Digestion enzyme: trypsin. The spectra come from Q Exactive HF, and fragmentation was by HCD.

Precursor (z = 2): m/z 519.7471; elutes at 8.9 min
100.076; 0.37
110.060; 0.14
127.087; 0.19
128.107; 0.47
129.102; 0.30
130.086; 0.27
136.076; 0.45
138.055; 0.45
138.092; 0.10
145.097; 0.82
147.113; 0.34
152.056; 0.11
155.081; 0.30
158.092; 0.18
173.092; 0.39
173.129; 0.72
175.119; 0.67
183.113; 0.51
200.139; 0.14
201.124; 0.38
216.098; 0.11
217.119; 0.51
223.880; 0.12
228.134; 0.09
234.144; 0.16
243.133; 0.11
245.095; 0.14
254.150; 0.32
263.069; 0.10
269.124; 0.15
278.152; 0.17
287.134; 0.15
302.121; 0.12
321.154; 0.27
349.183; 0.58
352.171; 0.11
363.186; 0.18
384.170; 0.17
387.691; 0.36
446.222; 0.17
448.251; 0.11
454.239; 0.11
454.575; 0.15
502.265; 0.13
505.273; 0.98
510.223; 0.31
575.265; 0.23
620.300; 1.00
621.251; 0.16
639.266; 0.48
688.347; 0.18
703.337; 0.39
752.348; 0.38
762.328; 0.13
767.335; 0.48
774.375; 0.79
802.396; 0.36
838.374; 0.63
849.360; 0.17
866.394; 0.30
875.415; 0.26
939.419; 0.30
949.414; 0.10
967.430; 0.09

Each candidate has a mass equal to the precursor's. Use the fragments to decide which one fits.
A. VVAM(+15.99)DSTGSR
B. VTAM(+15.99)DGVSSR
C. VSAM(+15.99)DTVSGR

VTAM(+15.99)DGVSSR (B).

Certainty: 99%
Annotation: y1 175.119 | y3 349.183 | y4 448.251 | y5 505.273 | y6 620.300 | y7 767.335 | y7^2 384.170 | y8 838.374 | y9 939.419 | b2 201.124 | y1-NH3 158.092 | y7-CH4SO 703.337 | y7-CH4SO^2 352.171 | y8-CH4SO 774.375 | b2-H2O 183.113 | b3-H2O 254.150 | a2 173.129